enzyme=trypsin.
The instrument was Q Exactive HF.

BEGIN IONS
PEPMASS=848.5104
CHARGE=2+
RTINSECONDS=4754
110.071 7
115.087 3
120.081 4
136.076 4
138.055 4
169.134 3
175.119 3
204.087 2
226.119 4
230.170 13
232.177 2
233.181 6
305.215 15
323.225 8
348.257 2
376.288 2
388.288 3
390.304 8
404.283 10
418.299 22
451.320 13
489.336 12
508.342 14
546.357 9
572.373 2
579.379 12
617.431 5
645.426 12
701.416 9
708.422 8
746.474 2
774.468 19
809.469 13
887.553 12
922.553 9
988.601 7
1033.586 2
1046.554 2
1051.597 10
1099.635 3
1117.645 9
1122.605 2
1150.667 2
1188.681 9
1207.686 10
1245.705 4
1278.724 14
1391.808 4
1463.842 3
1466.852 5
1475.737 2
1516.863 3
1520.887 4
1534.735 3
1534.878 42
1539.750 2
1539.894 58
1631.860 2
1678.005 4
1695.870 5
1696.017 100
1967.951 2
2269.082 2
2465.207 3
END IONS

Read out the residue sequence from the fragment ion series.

Precursor: m/z 848.5104; charge: 2+; neutral mass: 1695.006 Da.

y series | from C-terminus | start H2O + H+ (19.018):
y1 451.320: +432.302 = K(+304.21)
y2 508.342: +57.022 = G
y3 579.379: +71.037 = A
y4 708.422: +129.043 = E
y5 809.469: +101.047 = T
y6 922.553: +113.084 = L/I
y7 1051.597: +129.044 = E
y8 1150.667: +99.070 = V
y9 1207.686: +57.019 = G
y10 1278.724: +71.038 = A
Gap between the last y ion and the whole peptide (MH+): 417.29 = L/I with the terminal +304.21

Here is the b series, read from the N-terminus and starting from a proton (1.007):
b1 418.299: +417.292 = L/I with the terminal +304.21
b2 489.336: +71.037 = A
b3 546.357: +57.021 = G
b4 645.426: +99.069 = V
b5 774.468: +129.042 = E
b6 887.553: +113.085 = L/I
b7 988.601: +101.048 = T
b8 1117.645: +129.044 = E
b9 1188.681: +71.036 = A
b10 1245.705: +57.024 = G
MH+ minus water minus the last b ion: 432.30 = K(+304.21)

[TMTpro]-LAGVELTEAGK[TMTpro] is the matched peptide, and its calculated mass is 1695.006 Da. The mass differences alone cannot distinguish L from I.

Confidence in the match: firm
Interpreted peaks: whole tag at 305.22; a1 at 390.30; b1 at 418.30; y1 at 451.32; b2 at 489.34; y2 at 508.34; b3 at 546.36; y3 at 579.38; a4 at 617.43; b4 at 645.43; y4 at 708.42; a5 at 746.47; b5 at 774.47; y5 at 809.47; b6 at 887.55; y6 at 922.55; b7 at 988.60; y7-H2O at 1033.59; y7 at 1051.60; b8-H2O at 1099.64; b8 at 1117.65; y8 at 1150.67; b9 at 1188.68; y9 at 1207.69; b10 at 1245.71; y10 at 1278.72; precursor at 1696.02